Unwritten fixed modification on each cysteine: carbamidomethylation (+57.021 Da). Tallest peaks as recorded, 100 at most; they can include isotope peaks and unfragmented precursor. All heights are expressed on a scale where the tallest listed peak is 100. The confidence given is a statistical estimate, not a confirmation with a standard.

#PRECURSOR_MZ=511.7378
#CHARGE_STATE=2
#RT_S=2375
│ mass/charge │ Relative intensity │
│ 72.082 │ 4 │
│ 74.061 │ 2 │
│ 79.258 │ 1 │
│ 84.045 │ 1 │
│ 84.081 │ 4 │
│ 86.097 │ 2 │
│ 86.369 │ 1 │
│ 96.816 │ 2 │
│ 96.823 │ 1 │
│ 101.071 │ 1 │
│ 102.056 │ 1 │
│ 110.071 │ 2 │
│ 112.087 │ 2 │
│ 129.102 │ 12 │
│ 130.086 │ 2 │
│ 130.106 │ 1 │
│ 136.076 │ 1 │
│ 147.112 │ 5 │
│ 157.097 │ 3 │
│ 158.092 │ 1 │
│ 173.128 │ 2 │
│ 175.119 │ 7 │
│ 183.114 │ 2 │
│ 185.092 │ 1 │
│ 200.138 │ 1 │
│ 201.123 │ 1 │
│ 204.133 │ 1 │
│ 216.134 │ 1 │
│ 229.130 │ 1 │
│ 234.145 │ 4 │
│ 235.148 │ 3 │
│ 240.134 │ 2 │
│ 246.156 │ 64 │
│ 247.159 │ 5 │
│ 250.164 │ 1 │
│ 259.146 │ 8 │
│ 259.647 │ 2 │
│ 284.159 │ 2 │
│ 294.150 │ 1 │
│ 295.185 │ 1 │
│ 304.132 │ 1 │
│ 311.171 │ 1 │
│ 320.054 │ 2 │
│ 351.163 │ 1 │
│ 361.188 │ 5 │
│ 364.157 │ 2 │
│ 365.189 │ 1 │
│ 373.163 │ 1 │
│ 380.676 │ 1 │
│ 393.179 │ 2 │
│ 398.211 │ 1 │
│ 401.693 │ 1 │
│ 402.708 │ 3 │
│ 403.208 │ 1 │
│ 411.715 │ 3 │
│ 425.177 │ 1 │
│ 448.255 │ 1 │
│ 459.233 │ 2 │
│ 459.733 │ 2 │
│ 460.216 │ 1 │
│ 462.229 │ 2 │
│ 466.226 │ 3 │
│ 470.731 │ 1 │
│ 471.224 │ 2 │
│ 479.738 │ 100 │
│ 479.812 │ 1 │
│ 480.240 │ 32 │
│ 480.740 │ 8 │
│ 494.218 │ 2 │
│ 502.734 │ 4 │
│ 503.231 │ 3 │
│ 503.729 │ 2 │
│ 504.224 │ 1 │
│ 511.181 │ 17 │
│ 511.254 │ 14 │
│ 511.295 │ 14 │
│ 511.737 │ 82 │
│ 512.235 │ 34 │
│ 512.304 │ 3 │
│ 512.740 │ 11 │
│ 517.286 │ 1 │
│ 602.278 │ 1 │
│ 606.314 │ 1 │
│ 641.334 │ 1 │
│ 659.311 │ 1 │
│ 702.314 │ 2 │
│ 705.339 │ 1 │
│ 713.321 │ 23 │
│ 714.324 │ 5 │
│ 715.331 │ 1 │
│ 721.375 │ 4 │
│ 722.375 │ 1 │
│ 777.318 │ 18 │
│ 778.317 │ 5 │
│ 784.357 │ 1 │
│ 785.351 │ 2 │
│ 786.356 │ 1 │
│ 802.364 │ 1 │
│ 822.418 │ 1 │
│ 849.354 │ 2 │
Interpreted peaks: 72.082 -> immonium V; 112.087 -> immonium R-NH3; 129.102 -> a2; 130.106 -> a2 iso1; 157.097 -> b2; 158.092 -> y1-NH3; 175.119 -> y1; 229.130 -> y2-NH3; 240.134 -> b3-CH4SO; 246.156 -> y2; 247.159 -> y2 iso1; 259.146 -> y4(2+); 259.647 -> y4(2+) iso1; 304.132 -> b3; 361.188 -> y3; 425.177 -> y7-NH3(2+); 479.738 -> prec-CH4SO(2+); 480.240 -> prec-CH4SO(2+) iso1; 480.740 -> prec-CH4SO(2+) iso2; 502.734 -> prec-H2O(2+); 511.737 -> prec(2+); 512.235 -> prec(2+) iso1; 512.740 -> prec(2+) iso2; 517.286 -> y4; 702.314 -> y6-NH3; 713.321 -> b7-CH4SO; 714.324 -> b7-CH4SO iso1; 715.331 -> b7-CH4SO iso2; 777.318 -> b7; 778.317 -> b7 iso1; 784.357 -> b8-CH4SO; 849.354 -> y7-NH3
Best candidate: GVM(ox)SDRDAR
Posterior probability: 99%
PTMs: oxidation on M3
Chemical formula: C38H67N15O16S
Monoisotopic mass: 1021.4611 Da
Precursor mass error: -0.0 ppm
Residues whose order the peaks leave open: G1-V2, S4-D5

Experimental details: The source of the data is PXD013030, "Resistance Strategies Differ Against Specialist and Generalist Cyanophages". Recorded for this sample: organism: Synechococcus; treatment: uninfected. Enzymatic digestion was performed using trypsin. Instrument: Q Exactive; fragmentation: HCD.